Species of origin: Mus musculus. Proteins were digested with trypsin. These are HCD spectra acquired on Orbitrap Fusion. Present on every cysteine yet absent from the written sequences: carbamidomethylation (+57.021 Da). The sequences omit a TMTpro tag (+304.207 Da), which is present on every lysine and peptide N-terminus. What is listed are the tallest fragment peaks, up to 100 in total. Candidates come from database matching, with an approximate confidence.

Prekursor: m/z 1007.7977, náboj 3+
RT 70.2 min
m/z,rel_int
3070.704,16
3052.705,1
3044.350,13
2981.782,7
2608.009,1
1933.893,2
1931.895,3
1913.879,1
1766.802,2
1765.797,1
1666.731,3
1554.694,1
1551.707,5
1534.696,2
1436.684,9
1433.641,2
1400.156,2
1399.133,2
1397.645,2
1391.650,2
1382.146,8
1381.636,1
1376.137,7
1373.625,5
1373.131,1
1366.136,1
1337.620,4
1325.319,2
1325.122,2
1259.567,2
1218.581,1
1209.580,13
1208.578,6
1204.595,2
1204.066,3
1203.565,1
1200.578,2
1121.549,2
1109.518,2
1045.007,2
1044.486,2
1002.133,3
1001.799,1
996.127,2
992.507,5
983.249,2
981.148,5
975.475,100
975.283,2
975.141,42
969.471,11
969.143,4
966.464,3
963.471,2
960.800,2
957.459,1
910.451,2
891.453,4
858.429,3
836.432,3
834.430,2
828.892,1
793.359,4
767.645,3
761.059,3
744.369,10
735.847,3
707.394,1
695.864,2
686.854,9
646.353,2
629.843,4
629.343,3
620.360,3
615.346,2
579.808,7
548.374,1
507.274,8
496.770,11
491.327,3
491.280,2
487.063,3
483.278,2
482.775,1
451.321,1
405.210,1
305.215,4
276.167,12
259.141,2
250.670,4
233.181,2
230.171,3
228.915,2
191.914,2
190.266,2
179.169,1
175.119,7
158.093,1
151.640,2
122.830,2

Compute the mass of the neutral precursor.
3020.371 Da; that is (m/z − 1.00728) times 3.

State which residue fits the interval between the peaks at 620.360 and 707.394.
The two peaks differ by 87.034; this matches serine (S), residue mass 87.032.

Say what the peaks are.
158.09,y1-17
175.12,y1
259.14,y2-17
276.17,y2
305.22,intact tag
405.21,y3
496.77,b6^2
507.27,b2
579.81,b8-98^2
620.36,b3
629.34,b9-98^2
629.84,b9-98^2 M+1
646.35,y6
686.85,b10-98^2
707.39,b4
735.85,b10^2
744.37,b11-98^2
793.36,b11^2
834.43,y8
836.43,b5
858.43,b13-98^2
891.45,y9
966.46,b15-98^2
975.14,precursor-98^3
975.48,y10-17
992.51,y10
1001.80,precursor-18^3
1002.13,precursor-17^3
1044.49,y20-98^2
1121.55,y11
1203.57,b21-98^2
1204.07,b21-98^2 M+1
1208.58,y12
1337.62,y13
1373.63,b23^2
1436.68,y14
1534.70,y15-17
1551.71,y15
1666.73,y16
1765.80,y17
1766.80,y17 M+1
1931.90,b15-98

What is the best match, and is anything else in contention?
{"SDISERPS(+79.97)VDDVESETGSTGALETR": "secure"}